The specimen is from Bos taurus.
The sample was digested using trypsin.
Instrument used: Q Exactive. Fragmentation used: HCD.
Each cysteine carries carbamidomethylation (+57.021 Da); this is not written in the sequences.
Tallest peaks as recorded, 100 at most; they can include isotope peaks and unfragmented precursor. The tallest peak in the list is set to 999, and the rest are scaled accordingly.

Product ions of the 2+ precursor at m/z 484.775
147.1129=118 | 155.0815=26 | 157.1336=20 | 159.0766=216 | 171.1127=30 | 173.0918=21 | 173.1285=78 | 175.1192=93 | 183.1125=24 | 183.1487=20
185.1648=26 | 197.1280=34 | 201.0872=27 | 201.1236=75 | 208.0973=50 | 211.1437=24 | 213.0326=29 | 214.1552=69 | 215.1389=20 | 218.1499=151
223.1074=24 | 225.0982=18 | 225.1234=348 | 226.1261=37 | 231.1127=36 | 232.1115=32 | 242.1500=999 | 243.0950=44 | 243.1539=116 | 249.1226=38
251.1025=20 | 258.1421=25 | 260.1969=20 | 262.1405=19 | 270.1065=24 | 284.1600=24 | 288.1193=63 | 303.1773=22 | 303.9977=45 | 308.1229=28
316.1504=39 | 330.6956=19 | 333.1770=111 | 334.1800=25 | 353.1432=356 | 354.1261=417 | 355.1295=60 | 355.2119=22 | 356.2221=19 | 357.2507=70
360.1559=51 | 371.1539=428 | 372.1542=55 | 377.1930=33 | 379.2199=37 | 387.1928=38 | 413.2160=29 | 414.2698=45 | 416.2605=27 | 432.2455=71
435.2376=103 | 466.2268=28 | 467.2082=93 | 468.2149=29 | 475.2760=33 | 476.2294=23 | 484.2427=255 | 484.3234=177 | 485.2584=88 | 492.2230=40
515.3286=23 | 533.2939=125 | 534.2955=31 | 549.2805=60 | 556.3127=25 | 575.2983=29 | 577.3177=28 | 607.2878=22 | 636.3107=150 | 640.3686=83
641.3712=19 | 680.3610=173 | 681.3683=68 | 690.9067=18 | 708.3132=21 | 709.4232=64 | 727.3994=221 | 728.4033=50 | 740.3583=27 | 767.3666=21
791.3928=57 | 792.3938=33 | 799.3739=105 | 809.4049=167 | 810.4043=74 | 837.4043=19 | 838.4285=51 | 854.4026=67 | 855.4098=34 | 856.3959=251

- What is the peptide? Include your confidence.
  LQSPEGPLK
Confidence: 0.99

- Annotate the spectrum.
  y1	147.1129
y2	260.1969
y3	357.2507
y4	414.2698
y6	640.3686
y7	727.3994
b2	242.1500
y8-NH3	838.4285
b2-NH3	225.1234
a2	214.1552
int SPEG	371.1539
b2-NH3 M+1	226.1261
b2 M+1	243.1539
int SPEG M+1	372.1542
y6 M+1	641.3712
y7 M+1	728.4033
Probable second peptide in the scan: SAEFTVDAK (2+, m/z 484.24): b2 159.0766, y2 218.1499, b3 288.1193, y3 333.1770, y4 432.2455, y5 533.2939, y6 680.3610, y7 809.4049